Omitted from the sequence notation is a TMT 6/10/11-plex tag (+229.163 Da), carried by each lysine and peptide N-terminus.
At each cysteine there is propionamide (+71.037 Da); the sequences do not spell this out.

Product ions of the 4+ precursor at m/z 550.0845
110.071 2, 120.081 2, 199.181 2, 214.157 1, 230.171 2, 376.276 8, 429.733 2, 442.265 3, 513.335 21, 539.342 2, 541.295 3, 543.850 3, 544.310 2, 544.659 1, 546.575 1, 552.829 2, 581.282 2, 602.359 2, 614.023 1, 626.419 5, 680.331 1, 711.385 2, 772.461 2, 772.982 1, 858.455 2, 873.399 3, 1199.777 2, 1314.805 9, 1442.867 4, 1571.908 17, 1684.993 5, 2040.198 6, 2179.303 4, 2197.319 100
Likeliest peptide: VIETGKIDQEIHK 99%
Modifications: only the fixed ones
Chemical formula: C90[13C]12H172N21[15N]3O28
Calculated mass: 2196.3087 Da
Mass error: +0.1 ppm
Share of listed intensity explained: 79%
Source protein: Contactin-associated protein-like 2 (Cntnap2, Q9CPW0)
Protein positions: 1158-1170
Species: Mus musculus
Annotated peaks: 110.071 -> H immonium; 230.171 -> cleaved tag; 376.276 -> y1; 442.265 -> y5(2+); 513.335 -> y2; 543.850 -> b6(2+); 626.419 -> y3; 1199.777 -> b7; 1314.805 -> b8; 1442.867 -> b9; 1571.908 -> b10; 1684.993 -> b11; 2197.319 -> precursor

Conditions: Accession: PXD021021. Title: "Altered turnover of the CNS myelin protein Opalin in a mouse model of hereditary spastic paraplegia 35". The sample is from Mus musculus. Recorded for this sample: material: brain myelin; mixed conditions: wild type and FA2H knockout at 6, 13 and 17 months. Enzymatic digestion was performed using trypsin. Mass spectrometer: LTQ Orbitrap Velos. These are deconvoluted peaks, so an ion of higher charge, the precursor included, can appear at its 1+ m/z.